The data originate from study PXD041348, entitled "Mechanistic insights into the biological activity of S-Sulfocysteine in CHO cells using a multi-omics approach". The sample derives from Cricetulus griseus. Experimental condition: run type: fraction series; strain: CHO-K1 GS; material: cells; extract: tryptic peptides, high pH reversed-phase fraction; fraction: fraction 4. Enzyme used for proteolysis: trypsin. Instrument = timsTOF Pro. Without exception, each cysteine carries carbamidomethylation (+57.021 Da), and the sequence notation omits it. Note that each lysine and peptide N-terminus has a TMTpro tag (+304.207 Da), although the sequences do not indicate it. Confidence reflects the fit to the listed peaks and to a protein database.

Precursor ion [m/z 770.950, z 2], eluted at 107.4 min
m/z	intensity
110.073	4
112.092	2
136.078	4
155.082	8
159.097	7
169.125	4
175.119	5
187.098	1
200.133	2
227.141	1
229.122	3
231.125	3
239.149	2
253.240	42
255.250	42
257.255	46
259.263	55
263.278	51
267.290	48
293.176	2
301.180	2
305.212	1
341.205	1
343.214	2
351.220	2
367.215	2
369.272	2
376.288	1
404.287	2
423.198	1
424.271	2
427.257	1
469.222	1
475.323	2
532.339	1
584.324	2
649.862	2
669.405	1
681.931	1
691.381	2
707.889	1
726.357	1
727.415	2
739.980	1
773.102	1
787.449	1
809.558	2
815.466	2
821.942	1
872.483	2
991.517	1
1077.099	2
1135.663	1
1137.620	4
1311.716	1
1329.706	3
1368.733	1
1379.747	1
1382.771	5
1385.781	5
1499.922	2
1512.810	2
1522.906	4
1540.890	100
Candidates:
#1 VAGPWGPGLVQR (high)
Formula: C65[13C]7H114N18[15N]2O17
Share of listed intensity explained: 24%
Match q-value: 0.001
Order not fixed by the main ion series: P4-W5, P7-Q11
What each peak is: 175.119 (y1); 305.212 (cleaved tag); 376.288 (a1); 404.287 (b1); 475.323 (b2); 532.339 (b3); 669.405 (y6); 815.466 (b5); 872.483 (b6); 1137.620 (y11); 1540.890 (parent)